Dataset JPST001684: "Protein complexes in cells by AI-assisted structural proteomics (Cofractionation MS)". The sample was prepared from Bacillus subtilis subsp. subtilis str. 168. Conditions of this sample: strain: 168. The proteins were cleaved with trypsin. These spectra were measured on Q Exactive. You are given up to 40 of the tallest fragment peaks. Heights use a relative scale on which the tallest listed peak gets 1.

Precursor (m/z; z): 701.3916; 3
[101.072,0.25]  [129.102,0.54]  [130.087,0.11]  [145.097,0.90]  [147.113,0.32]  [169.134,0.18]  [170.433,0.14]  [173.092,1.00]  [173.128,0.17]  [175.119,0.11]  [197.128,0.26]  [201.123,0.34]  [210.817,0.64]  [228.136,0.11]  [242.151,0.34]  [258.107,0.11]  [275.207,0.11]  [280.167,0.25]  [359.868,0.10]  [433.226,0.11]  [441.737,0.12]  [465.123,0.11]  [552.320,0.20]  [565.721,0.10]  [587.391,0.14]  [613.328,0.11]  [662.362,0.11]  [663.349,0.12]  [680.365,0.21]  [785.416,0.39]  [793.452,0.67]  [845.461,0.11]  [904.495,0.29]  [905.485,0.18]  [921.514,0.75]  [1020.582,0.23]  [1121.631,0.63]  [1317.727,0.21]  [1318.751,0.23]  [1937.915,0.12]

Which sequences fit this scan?
TALQNKEPVTVQIQNYKK (prob. 99%)

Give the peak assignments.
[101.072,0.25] [Q immonium]  [129.102,0.54] [y(1)-H2O+]  [130.087,0.11] [y(1)-NH3+]  [145.097,0.90] [a(2)+]  [147.113,0.32] [y(1)+]  [169.134,0.18] [int PV-CO]  [170.433,0.14] [n/a]  [173.092,1.00] [b(2)+]  [173.128,0.17] [int VT-CO]  [175.119,0.11] [n/a]  [197.128,0.26] [int PV]  [201.123,0.34] [int VT]  [210.817,0.64] [n/a]  [228.136,0.11] [int VQ]  [242.151,0.34] [int LQ]  [258.107,0.11] [n/a]  [275.207,0.11] [y(2)+]  [280.167,0.25] [n/a]  [359.868,0.10] [n/a]  [433.226,0.11] [b(8)-NH3++]  [441.737,0.12] [b(8)++]  [465.123,0.11] [n/a]  [552.320,0.20] [y(4)+]  [565.721,0.10] [n/a]  [587.391,0.14] [n/a]  [613.328,0.11] [n/a]  [662.362,0.11] [n/a]  [663.349,0.12] [y(5)-NH3+]  [680.365,0.21] [y(5)+]  [785.416,0.39] [b(7)+]  [793.452,0.67] [y(6)+]  [845.461,0.11] [n/a]  [904.495,0.29] [y(7)-NH3+]  [905.485,0.18] [b(16)-H2O++]  [921.514,0.75] [y(7)+]  [1020.582,0.23] [y(8)+]  [1121.631,0.63] [y(9)+]  [1317.727,0.21] [n/a]  [1318.751,0.23] [n/a]  [1937.915,0.12] [n/a]